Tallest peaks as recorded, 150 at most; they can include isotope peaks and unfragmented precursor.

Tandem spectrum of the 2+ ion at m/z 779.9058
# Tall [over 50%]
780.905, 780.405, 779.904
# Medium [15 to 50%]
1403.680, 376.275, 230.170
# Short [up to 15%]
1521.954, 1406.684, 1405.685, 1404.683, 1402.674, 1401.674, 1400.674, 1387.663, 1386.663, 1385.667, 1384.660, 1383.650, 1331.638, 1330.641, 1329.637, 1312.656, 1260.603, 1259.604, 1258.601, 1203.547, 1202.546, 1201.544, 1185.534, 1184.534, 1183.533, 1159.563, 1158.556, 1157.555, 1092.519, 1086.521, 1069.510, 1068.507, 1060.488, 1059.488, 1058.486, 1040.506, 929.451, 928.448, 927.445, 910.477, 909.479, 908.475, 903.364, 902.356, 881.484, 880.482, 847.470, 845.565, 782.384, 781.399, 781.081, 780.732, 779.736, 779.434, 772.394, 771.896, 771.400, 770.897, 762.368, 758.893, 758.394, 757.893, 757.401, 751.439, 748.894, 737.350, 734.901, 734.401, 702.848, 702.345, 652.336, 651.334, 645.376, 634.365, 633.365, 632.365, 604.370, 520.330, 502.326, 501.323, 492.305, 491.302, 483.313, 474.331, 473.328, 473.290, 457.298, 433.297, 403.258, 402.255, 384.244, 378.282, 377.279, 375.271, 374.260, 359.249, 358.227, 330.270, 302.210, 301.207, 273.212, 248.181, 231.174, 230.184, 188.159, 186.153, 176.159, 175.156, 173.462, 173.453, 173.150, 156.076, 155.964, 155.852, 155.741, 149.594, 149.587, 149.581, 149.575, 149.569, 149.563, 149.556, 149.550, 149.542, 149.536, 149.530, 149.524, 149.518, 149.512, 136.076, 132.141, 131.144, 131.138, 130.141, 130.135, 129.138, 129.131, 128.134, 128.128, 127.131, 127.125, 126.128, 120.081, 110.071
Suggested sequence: [TMT6plex]-ATVMFEC[Carbamidomethyl]DK[TMT6plex]
Reliability: 0.99
Elemental formula: C62[13C]8H113N13[15N]2O20S2
Calculated mass: 1557.7937 Da
Precursor mass error: +2.2 ppm
Matched intensity: 79%
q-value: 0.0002
Order not shown by the fragments: F5-E6
Peaks accounted for: imm(F) (120.081) | reporter (126.128) | reporter (127.125) | reporter (127.131) | reporter (128.128) | reporter (128.134) | reporter (129.131) | reporter (129.138) | reporter (130.135) | reporter (130.141) | reporter (131.138) | reporter (131.144) | reporter 13C (132.141) | intact tag (230.170) | intact tag 13C (231.174) | a1+ (273.212) | b1+ (301.207) | b1+ 13C (302.210) | y1-NH3+ (359.249) | a2+ (374.260) | y1+ (376.275) | y1+ 13C (377.279) | y1+ 13C2 (378.282) | b2-H2O+ (384.244) | b2+ (402.255) | b2+ 13C (403.258) | y2-H2O+ (473.290) | a3+ (473.328) | a3+ 13C (474.331) | b3-H2O+ (483.313) | y2+ (491.302) | y2+ 13C (492.305) | b3+ (501.323) | b3+ 13C (502.326) | a4+ (604.370) | b4+ (632.365) | b4+ 13C (633.365) | b4+ 13C2 (634.365) | y3+ (651.334) | y3+ 13C (652.336) | y4-H2O+ (762.368) | precursor-H2O++ (770.897) | precursor-H2O++ 13C (771.400) | precursor-H2O++ 13C2 (771.896) | precursor-H2O++ 13C3 (772.394) | precursor++ (779.904) | precursor++ 13C (780.405) | precursor++ 13C2 (780.905) | a6+ (880.482) | a6+ 13C (881.484) | b6+ (908.475) | b6+ 13C (909.479) | b6+ 13C2 (910.477) | y5+ (927.445) | y5+ 13C (928.448) | y5+ 13C2 (929.451) | a7+ (1040.506) | y6+ (1058.486) | y6+ 13C (1059.488) | y6+ 13C2 (1060.488) | b7+ (1068.507) | b7+ 13C (1069.510) | y7+ (1157.555) | y7+ 13C (1158.556) | y7+ 13C2 (1159.563) | b8+ (1183.533) | b8+ 13C (1184.534) | b8+ 13C2 (1185.534) | y8+ (1258.601) | y8+ 13C (1259.604) | y8+ 13C2 (1260.603)

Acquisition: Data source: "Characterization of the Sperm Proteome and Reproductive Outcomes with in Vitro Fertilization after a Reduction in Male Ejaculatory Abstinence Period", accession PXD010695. Sample: Homo sapiens. The study asks why semen from a short ejaculatory abstinence gives better sperm quality and IVF outcomes. Normal men gave a semen sample after 3–7 days of abstinence and a second one after 1–3 hours, and sperm proteomes and protein lysine modifications were compared between the two abstinence periods. Conditions of this sample: material: sperm from semen; clinical group: normal. For digestion, trypsin was used. Acquisition details: instrument Orbitrap Fusion, fragmentation HCD.